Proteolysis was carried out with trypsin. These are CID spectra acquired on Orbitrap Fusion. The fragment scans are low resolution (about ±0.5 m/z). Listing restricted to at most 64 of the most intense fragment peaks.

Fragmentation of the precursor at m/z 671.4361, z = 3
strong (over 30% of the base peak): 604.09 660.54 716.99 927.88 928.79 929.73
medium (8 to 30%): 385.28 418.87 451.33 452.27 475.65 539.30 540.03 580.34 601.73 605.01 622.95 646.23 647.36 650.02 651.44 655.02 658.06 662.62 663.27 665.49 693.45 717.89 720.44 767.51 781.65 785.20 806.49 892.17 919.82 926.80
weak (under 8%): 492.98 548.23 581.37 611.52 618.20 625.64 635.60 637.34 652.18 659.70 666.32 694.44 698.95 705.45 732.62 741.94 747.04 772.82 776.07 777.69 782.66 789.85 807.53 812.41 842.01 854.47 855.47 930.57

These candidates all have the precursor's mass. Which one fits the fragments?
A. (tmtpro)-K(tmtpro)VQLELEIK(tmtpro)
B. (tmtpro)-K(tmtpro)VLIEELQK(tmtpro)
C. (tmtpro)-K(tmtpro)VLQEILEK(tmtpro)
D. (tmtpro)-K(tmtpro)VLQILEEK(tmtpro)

Chosen: C ((tmtpro)-K(tmtpro)VLQEILEK(tmtpro)). Matched b and y ions by option: 8 for A, 6 for B, 11 for C and 8 for D.

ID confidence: secure, 99%
Ions assigned: 418.87 -> b2++, 451.33 -> y1, 452.27 -> y1 isotope, 475.65 -> b3++, 539.30 -> b4++, 580.34 -> y2, 581.37 -> y2 isotope, 604.09 -> b5++, 660.54 -> b6++, 665.49 -> prec-H2O+++, 693.45 -> y3, 694.44 -> y3 isotope, 716.99 -> b7++, 781.65 -> b8++, 806.49 -> y4, 807.53 -> y4 isotope